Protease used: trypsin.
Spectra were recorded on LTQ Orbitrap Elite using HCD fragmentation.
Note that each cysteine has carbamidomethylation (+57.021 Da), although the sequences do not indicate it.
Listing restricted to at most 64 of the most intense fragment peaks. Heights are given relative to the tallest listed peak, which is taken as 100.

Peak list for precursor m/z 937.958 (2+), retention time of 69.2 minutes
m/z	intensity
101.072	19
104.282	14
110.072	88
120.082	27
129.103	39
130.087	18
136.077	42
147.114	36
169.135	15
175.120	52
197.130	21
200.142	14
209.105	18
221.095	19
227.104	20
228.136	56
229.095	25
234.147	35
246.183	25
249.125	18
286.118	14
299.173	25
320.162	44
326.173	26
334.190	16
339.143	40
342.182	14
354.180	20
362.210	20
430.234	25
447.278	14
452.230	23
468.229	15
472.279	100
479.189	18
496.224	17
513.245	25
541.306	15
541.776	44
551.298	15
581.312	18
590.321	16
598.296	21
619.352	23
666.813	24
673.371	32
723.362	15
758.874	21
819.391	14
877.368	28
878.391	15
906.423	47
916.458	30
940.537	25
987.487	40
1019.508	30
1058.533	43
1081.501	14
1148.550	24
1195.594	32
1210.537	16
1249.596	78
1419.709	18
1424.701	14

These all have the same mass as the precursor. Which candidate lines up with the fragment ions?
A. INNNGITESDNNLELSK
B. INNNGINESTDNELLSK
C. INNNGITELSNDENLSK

Answer: C
For the b and y ions, the match counts are 9 for A, 7 for B and 12 for C.

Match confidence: fairly confident, 90%
Assigned peaks: 129.10 [y1-H2O], 130.09 [y1-NH3], 147.11 [y1], 200.14 [a2], 228.14 [b2], 234.15 [y2], 286.12 [int NNG], 342.18 [b3], 496.22 [b5-NH3], 513.25 [b5], 590.32 [y5], 819.39 [y7], 906.42 [y8], 1019.51 [y9], 1148.55 [y10], 1249.60 [y11], 1419.71 [y13]